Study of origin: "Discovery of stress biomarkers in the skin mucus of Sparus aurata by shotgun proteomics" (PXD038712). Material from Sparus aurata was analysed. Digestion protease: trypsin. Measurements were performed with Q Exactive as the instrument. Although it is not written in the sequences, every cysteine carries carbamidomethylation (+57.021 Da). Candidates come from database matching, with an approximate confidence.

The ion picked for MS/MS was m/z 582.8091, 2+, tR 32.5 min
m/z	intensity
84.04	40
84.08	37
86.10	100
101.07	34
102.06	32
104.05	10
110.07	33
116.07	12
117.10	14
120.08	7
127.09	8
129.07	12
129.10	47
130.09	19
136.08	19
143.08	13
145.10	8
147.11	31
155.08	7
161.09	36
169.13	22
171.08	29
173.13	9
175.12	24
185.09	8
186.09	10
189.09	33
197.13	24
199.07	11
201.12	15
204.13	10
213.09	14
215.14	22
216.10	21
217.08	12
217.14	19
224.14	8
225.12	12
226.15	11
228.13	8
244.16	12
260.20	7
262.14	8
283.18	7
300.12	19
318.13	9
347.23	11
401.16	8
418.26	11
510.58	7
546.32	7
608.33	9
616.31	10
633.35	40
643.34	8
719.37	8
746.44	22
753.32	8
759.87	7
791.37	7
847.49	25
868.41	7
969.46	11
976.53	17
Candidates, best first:
1. TSETLSQASLK (99%)
Molecular formula: C48H85N13O20 | Calculated monoisotopic mass: 1163.6034 Da | Precursor mass error: +0.2 ppm | Cleavages seen: 9 of 10 | Protein match: Tumor protein D52 (tpd52, A0A671U4S1) | Location: 139-149 | Order not fixed by the main ion series: T1-S2
Assigned peaks: 86.10 = immonium L/I | 129.10 = y1-H2O | 84.04 = immonium E-H2O | 633.35 = y6 | 84.08 = immonium K-NH3 | 161.09 = a2 | 101.07 = immonium Q | 189.09 = b2 | 102.06 = immonium E | 147.11 = y1 | 171.08 = b2-H2O | 847.49 = y8 | 746.44 = y7 | 130.09 = y1-NH3 | 300.12 = b3-H2O | 976.53 = y9 | 418.26 = y4 | 347.23 = y3 | 318.13 = b3 | 401.16 = b4-H2O | 546.32 = y5 | 260.20 = y2